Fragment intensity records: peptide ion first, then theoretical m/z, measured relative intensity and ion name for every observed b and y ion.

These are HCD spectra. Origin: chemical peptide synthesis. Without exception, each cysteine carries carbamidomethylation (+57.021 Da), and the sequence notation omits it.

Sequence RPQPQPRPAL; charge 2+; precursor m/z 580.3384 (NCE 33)
430.746: 999 = b7²⁺
1003.568: 826 = y9
607.331: 571 = b5
300.192: 456 = y3
778.457: 424 = y7
514.791: 124 = b9²⁺
382.220: 117 = b3
553.346: 109 = y5
906.516: 103 = y8
254.161: 102 = b2
502.288: 70 = y9²⁺
203.139: 61 = y2
479.272: 59 = b4

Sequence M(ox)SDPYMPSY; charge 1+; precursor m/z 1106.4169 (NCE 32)
350.102: 999 = b3
366.166: 759 = y3
610.218: 559 = b5
235.075: 528 = b2
447.154: 390 = b4
741.258: 341 = b6
497.206: 206 = y4
269.113: 175 = y2
757.323: 62 = y6
182.081: 21 = y1

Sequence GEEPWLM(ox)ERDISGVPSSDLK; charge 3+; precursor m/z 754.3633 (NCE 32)
646.341: 999 = y6
187.071: 525 = b2
973.488: 464 = y17²⁺
831.922: 358 = y15²⁺
260.197: 356 = y2
924.962: 242 = y16²⁺
775.380: 204 = y14²⁺
889.463: 180 = y9
147.113: 143 = y1
323.674: 128 = y6²⁺
701.862: 103 = y13²⁺
802.430: 93 = y8
745.409: 64 = y7
462.256: 64 = y4
316.114: 64 = b3
637.341: 59 = y12²⁺
375.224: 58 = y3
549.288: 52 = y5
1038.009: 48 = y18²⁺
1273.675: 39 = y12
1002.547: 36 = y10
630.272: 15 = b10²⁺
1259.536: 14 = b10
1615.742: 12 = b14

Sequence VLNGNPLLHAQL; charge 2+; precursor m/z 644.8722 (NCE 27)
791.477: 999 = y7
1076.585: 785 = y10
132.102: 701 = y1
213.160: 554 = b2
962.542: 305 = y9
468.257: 300 = y4
498.267: 216 = b5
595.338: 158 = y11²⁺
260.160: 157 = y2
581.341: 154 = y5
538.796: 118 = y10²⁺
396.242: 108 = y7²⁺
327.203: 106 = b3

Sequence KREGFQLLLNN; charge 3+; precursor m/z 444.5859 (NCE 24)
486.785: 999 = b8²⁺
430.243: 431 = b7²⁺
543.327: 417 = b9²⁺
600.348: 387 = b10²⁺
133.061: 253 = y1
859.478: 71 = b7
373.701: 54 = b6²⁺
972.562: 26 = b8
247.104: 22 = y2

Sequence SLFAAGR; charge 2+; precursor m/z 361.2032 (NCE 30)
521.283: 999 = y5
374.215: 468 = y4
303.178: 220 = y3
201.123: 174 = b2
175.119: 105 = y1
232.140: 35 = y2
261.145: 19 = y5²⁺
348.192: 14 = b3
634.367: 9 = y6

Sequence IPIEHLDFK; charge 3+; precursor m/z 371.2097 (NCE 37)
294.181: 999 = y2
147.113: 733 = y1
409.208: 296 = y3
211.144: 266 = b2
522.292: 211 = y4
659.351: 151 = y5
788.394: 88 = y6
330.179: 58 = y5²⁺
901.478: 40 = y7
590.330: 38 = b5
451.243: 14 = y7²⁺
394.701: 9 = y6²⁺
295.668: 8 = b5²⁺
453.271: 5 = b4